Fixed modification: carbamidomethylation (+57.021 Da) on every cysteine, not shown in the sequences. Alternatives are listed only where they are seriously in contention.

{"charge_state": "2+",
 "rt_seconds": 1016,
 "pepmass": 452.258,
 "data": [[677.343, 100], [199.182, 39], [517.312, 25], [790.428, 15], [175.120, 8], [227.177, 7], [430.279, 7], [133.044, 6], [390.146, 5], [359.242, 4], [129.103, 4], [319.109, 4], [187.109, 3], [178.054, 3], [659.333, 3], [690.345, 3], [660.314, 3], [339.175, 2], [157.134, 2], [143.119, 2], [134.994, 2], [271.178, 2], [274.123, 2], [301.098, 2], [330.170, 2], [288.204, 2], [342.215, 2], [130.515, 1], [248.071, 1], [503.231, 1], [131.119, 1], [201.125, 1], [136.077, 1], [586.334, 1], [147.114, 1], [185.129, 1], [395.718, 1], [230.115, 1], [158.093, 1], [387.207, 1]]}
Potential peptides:
* IICSAAIR | 0.99
Monoisotopic mass: 902.5008 Da; Backbone bonds with an ion: 7 of 7; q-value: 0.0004; Protein match: CO-methylating acetyl-CoA synthase (acsB, Q1PYY9); Residues: 4-11; Order not fixed by the main ion series: none
Interpreted peaks: 133.044: imm. C(cam) | 157.134: int(AI-CO) | 158.093: y1-NH3 | 175.120: y1 | 185.129: int(AI) | 199.182: a2 | 227.177: b2 | 230.115: int(SAA) | 248.071: int(CS) | 271.178: y2-NH3 | 274.123: int(IC) | 288.204: y2 | 301.098: int(CSA-H2O) | 319.109: int(CSA) | 330.170: y6-H2O++ | 339.175: y6++ | 342.215: y3-NH3 | 359.242: y3 | 387.207: b3 | 390.146: int(CSAA) | 395.718: y7++ | 430.279: y4 | 517.312: y5 | 659.333: y6-H2O | 660.314: y6-NH3 | 677.343: y6 | 790.428: y7

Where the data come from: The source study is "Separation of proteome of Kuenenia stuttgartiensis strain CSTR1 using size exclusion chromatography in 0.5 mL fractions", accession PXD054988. Sampled organism(s): Candidatus Kuenenia stuttgartensis. Proteolytic enzyme: trypsin. Instrument: Orbitrap Fusion (fragmentation by HCD).